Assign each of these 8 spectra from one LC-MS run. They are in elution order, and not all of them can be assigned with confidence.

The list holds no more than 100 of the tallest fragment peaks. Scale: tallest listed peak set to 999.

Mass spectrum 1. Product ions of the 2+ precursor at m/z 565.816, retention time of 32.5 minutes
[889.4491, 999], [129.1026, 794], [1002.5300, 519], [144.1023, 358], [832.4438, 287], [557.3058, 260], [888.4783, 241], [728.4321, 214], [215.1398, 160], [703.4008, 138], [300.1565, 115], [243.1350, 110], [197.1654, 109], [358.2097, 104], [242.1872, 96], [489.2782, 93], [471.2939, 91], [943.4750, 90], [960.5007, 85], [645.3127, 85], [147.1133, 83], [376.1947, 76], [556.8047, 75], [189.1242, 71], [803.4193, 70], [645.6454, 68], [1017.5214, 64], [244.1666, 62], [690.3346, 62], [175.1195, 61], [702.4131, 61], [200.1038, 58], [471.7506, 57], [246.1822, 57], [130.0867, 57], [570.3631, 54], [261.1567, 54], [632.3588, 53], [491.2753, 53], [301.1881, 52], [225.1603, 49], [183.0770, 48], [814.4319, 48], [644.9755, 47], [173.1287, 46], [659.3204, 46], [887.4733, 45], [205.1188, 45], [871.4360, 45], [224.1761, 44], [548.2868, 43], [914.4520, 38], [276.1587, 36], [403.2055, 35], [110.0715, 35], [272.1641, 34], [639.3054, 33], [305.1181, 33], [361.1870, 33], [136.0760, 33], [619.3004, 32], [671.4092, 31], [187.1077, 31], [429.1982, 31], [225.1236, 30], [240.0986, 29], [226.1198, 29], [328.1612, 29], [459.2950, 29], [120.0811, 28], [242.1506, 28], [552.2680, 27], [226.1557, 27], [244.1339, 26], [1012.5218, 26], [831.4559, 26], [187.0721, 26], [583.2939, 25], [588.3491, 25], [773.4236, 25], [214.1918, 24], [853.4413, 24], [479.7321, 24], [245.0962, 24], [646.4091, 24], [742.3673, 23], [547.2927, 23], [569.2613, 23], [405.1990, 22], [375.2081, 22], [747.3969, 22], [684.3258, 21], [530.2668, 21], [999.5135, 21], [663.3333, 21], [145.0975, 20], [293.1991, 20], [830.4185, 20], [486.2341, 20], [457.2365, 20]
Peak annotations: 129.10 [y1-H2O]; 130.09 [y1-NH3]; 147.11 [y1]; 214.19 [a2]; 224.18 [b2-H2O]; 225.16 [b2-NH3]; 226.16 [y2-H2O]; 242.19 [b2]; 244.17 [y2]; 301.19 [y3]; 358.21 [y4]; 375.21 [a3]; 403.21 [b3]; 471.29 [y5]; 557.31 [p-NH3²⁺]; 570.36 [y6]; 671.41 [y7]; 728.43 [y8]; 773.42 [b7]; 871.44 [y9-H2O]; 887.47 [b9]; 889.45 [y9]; 1002.53 [y10]
Likeliest peptide: KLC[+58.0055]GTVLGGPK, very likely, 90%
Protein's organism: Mus musculus
Probable second peptide in the scan: IEGEGSVLQAK [z=2] - 243.14 [b2]; 300.16 [b3]; 429.20 [b4]; 459.30 [y4]; 702.41 [y7]; 831.46 [y8]; 888.48 [y9]; 1017.52 [y10]

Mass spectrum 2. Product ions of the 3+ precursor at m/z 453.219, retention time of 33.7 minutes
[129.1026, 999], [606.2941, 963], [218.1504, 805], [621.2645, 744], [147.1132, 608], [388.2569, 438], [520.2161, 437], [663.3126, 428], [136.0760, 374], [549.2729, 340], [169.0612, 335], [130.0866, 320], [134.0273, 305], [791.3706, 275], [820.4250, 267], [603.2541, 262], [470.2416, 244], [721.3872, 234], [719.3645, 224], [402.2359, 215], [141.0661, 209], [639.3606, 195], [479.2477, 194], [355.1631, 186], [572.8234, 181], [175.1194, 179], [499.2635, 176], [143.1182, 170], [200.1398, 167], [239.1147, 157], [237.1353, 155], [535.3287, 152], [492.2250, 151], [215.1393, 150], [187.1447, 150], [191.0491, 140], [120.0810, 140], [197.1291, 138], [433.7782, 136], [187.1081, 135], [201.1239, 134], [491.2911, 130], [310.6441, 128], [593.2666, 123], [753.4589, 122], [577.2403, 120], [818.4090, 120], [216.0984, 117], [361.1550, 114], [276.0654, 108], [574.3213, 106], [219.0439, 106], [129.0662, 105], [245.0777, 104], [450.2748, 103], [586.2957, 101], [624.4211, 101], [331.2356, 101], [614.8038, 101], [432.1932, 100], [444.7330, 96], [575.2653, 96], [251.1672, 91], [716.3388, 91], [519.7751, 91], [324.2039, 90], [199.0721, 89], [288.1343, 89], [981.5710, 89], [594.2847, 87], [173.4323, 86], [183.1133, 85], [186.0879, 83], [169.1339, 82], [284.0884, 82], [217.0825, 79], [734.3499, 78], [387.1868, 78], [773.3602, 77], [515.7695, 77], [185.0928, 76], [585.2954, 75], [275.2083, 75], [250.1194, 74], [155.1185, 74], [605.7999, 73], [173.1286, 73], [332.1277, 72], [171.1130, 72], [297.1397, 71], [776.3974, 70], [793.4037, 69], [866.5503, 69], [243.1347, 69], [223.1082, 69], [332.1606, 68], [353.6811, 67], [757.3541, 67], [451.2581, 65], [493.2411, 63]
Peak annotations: 129.10 [y1-H2O]; 130.09 [y1-NH3]; 147.11 [y1]; 169.06 [b2-H2O]; 200.14 [y2-H2O]; 201.12 [y2-NH3]; 218.15 [y2]; 276.07 [internal-GC[+58.0055]G]; 284.09 [b3-H2O]; 331.24 [y3]; 332.13 [internal-LGC[+58.0055]]; 388.26 [y4]; 470.24 [y9-H2O²⁺]; 479.25 [y9²⁺]; 519.78 [y10-H2O²⁺]; 520.22 [b5-H2O]; 549.27 [y5]; 586.30 [y11²⁺]; 605.80 [y12-H2O²⁺]; 606.29 [y6]; 614.80 [y12²⁺]; 621.26 [b6-H2O]; 734.35 [b7-H2O]; 791.37 [b8-H2O]; 820.43 [y8]
Likeliest peptide: EGDVHTLGC[+58.0055]GIAK, very likely, 90%
Protein's organism: Mus musculus
Probable second peptide in the scan: TNYDIEHVIKK [z=3] - 216.10 [b2]; 275.21 [y2]; 624.42 [y5]; 753.46 [y6]; 866.55 [y7]; 981.57 [y8]

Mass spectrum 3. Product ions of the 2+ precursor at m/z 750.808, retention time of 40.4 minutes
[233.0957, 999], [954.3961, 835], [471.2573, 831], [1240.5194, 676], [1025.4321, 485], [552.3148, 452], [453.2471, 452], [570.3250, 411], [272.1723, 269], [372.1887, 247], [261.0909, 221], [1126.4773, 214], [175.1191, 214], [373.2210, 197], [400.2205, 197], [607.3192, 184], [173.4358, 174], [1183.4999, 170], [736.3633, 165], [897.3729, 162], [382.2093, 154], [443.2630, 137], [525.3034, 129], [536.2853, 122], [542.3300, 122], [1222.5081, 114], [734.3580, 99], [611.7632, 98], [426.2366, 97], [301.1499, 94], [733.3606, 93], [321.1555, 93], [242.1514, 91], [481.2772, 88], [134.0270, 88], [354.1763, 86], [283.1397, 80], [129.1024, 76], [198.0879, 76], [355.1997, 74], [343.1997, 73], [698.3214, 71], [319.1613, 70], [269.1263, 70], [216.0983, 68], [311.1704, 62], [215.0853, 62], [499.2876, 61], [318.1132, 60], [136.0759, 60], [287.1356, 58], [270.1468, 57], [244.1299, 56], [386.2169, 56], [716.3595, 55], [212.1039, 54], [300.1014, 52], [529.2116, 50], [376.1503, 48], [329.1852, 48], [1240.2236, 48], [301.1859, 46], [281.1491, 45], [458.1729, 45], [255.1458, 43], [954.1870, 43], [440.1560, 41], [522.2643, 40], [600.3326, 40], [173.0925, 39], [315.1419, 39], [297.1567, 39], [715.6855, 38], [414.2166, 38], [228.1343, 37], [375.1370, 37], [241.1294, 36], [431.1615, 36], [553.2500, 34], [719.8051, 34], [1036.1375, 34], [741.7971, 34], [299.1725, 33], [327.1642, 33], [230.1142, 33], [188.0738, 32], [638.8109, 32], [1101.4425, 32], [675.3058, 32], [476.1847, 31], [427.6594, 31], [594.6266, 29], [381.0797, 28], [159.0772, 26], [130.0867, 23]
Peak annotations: 134.03 [a1]; 136.08 [immonium Y]; 159.08 [internal-GT]; 173.09 [internal-TA]; 175.12 [y1]; 198.09 [internal-GGT-H2O]; 212.10 [internal-GTA-H2O]; 216.10 [internal-GGT]; 230.11 [internal-GTA]; 233.10 [a2]; 255.15 [y2-NH3]; 261.09 [b2]; 272.17 [y2]; 287.14 [internal-GGTA]; 300.10 [b3-H2O]; 318.11 [b3]; 373.22 [y3]; 375.14 [b4]; 458.17 [b5-H2O]; 476.18 [b5]; 529.21 [b6-H2O]; 536.29 [y4]; 607.32 [y5]; 611.76 [y12-H2O²⁺]; 736.36 [y6]; 741.80 [p-H2O²⁺]; 897.37 [y7]; 954.40 [y8]; 1025.43 [y9]; 1126.48 [y10]; 1183.50 [y11]; 1222.51 [y12-H2O]; 1240.52 [y12]
Likeliest peptide: C[+58.0055]VGGTAGC[+58.0055]EAYTPR, very likely, 90%
Protein's organism: Mus musculus

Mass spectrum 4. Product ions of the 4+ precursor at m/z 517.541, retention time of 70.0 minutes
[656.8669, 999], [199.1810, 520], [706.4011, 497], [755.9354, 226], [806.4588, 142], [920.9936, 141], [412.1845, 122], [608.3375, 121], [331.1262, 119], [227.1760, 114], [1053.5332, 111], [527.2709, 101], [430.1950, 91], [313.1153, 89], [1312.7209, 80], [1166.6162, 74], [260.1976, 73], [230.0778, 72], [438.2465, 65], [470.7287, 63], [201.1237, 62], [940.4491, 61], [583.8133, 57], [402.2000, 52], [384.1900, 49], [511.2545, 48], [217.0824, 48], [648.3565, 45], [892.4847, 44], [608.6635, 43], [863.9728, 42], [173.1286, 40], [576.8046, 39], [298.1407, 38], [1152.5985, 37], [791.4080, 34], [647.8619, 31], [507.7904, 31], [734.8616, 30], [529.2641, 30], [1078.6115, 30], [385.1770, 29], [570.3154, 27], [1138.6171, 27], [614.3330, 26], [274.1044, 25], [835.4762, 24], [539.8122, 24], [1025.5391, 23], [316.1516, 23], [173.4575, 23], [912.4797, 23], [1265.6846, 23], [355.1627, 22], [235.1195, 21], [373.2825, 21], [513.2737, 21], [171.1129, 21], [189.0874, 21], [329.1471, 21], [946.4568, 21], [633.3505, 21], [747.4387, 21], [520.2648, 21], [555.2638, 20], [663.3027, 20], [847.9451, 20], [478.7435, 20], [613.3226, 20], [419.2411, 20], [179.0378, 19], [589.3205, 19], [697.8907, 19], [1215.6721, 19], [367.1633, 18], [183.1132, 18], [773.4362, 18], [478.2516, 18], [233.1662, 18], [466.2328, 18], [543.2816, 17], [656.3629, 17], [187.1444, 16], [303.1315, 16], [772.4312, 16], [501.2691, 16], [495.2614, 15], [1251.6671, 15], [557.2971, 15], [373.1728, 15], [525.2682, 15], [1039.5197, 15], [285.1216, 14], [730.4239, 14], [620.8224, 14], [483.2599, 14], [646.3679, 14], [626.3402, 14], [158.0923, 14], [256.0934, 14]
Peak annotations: 171.11 [internal-IG]; 173.13 [internal-TV-CO]; 183.11 [internal-TV-H2O]; 187.14 [y3²⁺]; 189.09 [internal-DT-CO]; 199.18 [a2]; 201.12 [internal-TV]; 217.08 [internal-DT]; 227.18 [b2]; 230.08 [internal-GGD]; 235.12 [internal-PH]; 256.09 [internal-GDT-H2O]; 260.20 [y2]; 274.10 [internal-GDT]; 298.14 [internal-DTV-H2O]; 316.15 [internal-DTV]; 331.13 [internal-GGDT]; 373.17 [internal-GDTV]; 373.28 [y3]; 438.25 [y11³⁺]; 478.25 [internal-PHSR]; 539.81 [y9²⁺]; 557.30 [b6]; 608.34 [y10²⁺]; 614.33 [y17³⁺]; 647.86 [y11-H2O²⁺]; 648.36 [y11-NH3²⁺]; 656.36 [b7]; 656.87 [y11²⁺]; 697.89 [y12-NH3²⁺]; 706.40 [y12²⁺]; 755.94 [y13²⁺]; 806.46 [y14²⁺]; 835.48 [y7]; 847.95 [b16²⁺]; 863.97 [y15²⁺]; 892.48 [y16²⁺]; 912.48 [y17-NH3²⁺]; 920.99 [y17²⁺]; 1078.61 [y9]; 1215.67 [y10]; 1312.72 [y11]
Likeliest peptide: IIGGDTVVPHSRPYMALLK, near certain, 99%
Protein's organism: Mus musculus

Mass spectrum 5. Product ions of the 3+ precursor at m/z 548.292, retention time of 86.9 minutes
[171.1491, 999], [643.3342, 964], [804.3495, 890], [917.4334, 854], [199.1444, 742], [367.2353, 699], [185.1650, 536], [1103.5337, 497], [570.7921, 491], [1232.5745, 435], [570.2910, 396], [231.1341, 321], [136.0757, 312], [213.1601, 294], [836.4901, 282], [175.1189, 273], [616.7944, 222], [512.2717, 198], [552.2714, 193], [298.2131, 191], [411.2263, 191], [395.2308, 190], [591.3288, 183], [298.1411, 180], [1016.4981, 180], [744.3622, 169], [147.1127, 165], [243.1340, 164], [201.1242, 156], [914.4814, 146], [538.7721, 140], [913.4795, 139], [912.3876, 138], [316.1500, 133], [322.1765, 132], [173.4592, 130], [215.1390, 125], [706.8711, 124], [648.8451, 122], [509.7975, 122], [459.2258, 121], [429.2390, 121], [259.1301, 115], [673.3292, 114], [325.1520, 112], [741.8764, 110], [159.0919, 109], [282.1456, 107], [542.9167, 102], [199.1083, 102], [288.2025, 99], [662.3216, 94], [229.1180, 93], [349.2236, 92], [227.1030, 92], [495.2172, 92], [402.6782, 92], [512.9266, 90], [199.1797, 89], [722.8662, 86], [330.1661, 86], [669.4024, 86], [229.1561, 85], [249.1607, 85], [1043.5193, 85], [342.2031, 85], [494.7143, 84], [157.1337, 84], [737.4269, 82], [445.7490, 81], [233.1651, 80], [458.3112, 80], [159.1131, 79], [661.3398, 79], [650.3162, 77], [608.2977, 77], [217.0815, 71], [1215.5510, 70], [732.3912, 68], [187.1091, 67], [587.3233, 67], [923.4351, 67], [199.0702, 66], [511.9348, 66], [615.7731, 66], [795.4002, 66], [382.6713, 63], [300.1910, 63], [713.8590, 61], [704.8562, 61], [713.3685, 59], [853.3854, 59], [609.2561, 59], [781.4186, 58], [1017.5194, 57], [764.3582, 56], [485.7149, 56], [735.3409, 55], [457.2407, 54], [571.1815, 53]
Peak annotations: 159.11 [internal-SV-CO]; 171.15 [a2]; 175.12 [y1]; 185.17 [internal-VI-CO]; 187.11 [internal-SV]; 199.07 [internal-ES-H2O]; 199.14 [b2]; 213.16 [internal-VI]; 215.14 [internal-IE-CO]; 217.08 [internal-ES]; 243.13 [internal-IE]; 298.14 [internal-ESV-H2O]; 298.21 [b3]; 300.19 [internal-SVL]; 316.15 [internal-ESV]; 330.17 [internal-IES]; 342.20 [internal-VIE]; 402.68 [y6²⁺]; 429.24 [internal-VIES]; 459.23 [y7²⁺]; 552.27 [y9²⁺]; 616.79 [y10²⁺]; 643.33 [y5]; 661.34 [b12²⁺]; 673.33 [y11²⁺]; 713.86 [y12-H2O²⁺]; 722.87 [y12²⁺]; 804.35 [y6]; 917.43 [y7]; 1016.50 [y8]; 1103.53 [y9]; 1215.55 [y10-NH3]; 1232.57 [y10]
Likeliest peptide: VVVIESVLC[+58.0055]PSHFR, very likely, 90%
Protein's organism: Mus musculus

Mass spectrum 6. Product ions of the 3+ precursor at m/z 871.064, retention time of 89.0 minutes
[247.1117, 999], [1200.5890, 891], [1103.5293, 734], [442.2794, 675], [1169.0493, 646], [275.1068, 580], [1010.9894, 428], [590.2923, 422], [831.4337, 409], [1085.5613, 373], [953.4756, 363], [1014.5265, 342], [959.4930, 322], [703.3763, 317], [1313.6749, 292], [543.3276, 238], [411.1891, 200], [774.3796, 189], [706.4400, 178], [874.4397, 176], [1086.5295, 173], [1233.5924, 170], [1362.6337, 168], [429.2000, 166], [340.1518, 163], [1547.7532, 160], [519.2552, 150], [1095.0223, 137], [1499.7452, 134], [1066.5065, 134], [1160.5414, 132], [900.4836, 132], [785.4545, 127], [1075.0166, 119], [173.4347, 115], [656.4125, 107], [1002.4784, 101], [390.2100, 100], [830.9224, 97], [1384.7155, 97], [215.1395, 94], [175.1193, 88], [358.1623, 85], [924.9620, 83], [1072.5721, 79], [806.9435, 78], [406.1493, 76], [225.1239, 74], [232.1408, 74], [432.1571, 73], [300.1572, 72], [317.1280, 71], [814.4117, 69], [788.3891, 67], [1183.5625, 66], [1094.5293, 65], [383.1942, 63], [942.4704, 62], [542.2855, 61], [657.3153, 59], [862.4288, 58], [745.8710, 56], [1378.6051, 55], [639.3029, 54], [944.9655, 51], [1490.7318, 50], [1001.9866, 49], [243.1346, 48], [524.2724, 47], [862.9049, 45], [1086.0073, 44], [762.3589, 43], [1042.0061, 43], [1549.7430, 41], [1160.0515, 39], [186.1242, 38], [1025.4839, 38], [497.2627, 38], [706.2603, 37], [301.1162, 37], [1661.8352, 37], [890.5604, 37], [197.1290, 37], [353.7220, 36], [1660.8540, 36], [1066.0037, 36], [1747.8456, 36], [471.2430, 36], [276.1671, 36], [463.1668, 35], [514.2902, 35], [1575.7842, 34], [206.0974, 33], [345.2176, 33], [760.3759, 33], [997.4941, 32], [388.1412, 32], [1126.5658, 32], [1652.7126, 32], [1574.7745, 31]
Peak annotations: 175.12 [y1]; 186.12 [internal-GK]; 247.11 [a2]; 275.11 [b2]; 276.17 [y2]; 301.12 [internal-GQD]; 317.13 [internal-MGQ]; 388.14 [b3-H2O]; 390.21 [y3]; 406.15 [b3]; 432.16 [internal-MGQD]; 463.17 [b4]; 471.24 [y8-H2O²⁺]; 519.26 [y4]; 590.29 [y5]; 703.38 [y6]; 706.26 [b6]; 745.87 [y12²⁺]; 774.38 [y13²⁺]; 814.41 [y7-NH3]; 830.92 [y14²⁺]; 831.43 [y7]; 874.44 [y15²⁺]; 924.96 [y16²⁺]; 942.47 [y8-NH3]; 944.97 [y17-NH3²⁺]; 953.48 [y17²⁺]; 959.49 [y8]; 1001.99 [y18-H2O²⁺]; 1002.48 [y18-H2O²⁺+i]; 1010.99 [y18²⁺]; 1066.00 [y19-H2O²⁺]; 1066.51 [y19-NH3²⁺]; 1072.57 [y9]; 1075.02 [y19²⁺]; 1094.53 [y20-H2O²⁺]; 1095.02 [y20-NH3²⁺]; 1103.53 [y20²⁺]; 1160.05 [y21-H2O²⁺]; 1160.54 [y21-NH3²⁺]; 1169.05 [y21²⁺]; 1233.59 [y10]; 1362.63 [y11]; 1378.61 [b13]; 1490.73 [y12]; 1547.75 [y13]; 1652.71 [b15]; 1660.85 [y14]; 1661.84 [y14+i]
Likeliest peptide: C[+58.0055]IMGQDGTSLGKEC[+58.0055]IQQLAENTR, very likely, 90%

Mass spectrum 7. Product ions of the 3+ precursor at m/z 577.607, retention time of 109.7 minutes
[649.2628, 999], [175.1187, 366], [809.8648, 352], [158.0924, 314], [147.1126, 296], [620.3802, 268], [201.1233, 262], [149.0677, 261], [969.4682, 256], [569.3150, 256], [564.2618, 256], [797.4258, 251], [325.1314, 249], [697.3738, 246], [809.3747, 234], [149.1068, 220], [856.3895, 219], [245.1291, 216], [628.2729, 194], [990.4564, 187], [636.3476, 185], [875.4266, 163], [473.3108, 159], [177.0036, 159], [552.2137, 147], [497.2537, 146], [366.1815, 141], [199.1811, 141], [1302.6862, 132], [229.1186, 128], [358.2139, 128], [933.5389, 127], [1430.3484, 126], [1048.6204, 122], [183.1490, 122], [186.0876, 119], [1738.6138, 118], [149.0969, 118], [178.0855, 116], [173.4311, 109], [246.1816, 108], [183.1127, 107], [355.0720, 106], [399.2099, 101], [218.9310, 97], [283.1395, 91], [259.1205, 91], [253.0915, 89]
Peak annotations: 158.09 [y1-NH3]; 175.12 [y1]; 201.12 [a2]; 229.12 [b2]; 253.09 [internal-HD]; 325.13 [y5²⁺]; 366.18 [internal-DLH]; 552.21 [y4]; 564.26 [y9²⁺]; 649.26 [y5]; 809.37 [y13²⁺]; 809.86 [y13²⁺+i]; 856.39 [b7]; 875.43 [y7]; 969.47 [b8]; 990.46 [y8]
Likeliest peptide: IDFDLHDLIPSC[+58.0055]ER, very likely, 90%
Protein's organism: Mus musculus
Probable second peptide in the scan: LPFTPLSYIQGLSHR [z=3] - 358.21 [b3]; 399.21 [y3]; 569.32 [y5]; 697.37 [y6]

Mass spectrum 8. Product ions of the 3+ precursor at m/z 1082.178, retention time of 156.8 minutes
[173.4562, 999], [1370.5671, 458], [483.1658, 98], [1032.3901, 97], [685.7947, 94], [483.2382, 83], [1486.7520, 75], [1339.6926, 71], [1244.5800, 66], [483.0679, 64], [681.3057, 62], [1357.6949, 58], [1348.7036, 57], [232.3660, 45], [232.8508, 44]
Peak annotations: 685.79 [y11²⁺]; 1032.39 [y8]; 1244.58 [b12]; 1339.69 [b13-H2O]; 1357.69 [b13]; 1370.57 [y11]; 1486.75 [b14]
Likeliest peptide: LFTSPDEQGLGVLEQFLPLQMEEYGC[+58.0055]SR, toss-up, 60%

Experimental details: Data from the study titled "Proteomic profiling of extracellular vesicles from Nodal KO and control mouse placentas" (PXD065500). Species of origin: Mus musculus. Extracellular vesicles were isolated from embryonic day 10.5 placentas of control mice and mice with a uterine-specific Nodal knockout. Proteomes of the vesicles were compared to see whether they reflect impaired placentation and midgestational pregnancy complications. Sample details: material: placental extracellular vesicles; time: embryonic day 10.5; extract: size exclusion chromatography EVs, gel band. Protease for the digest: trypsin. The experiment used Orbitrap Fusion as its mass spectrometer.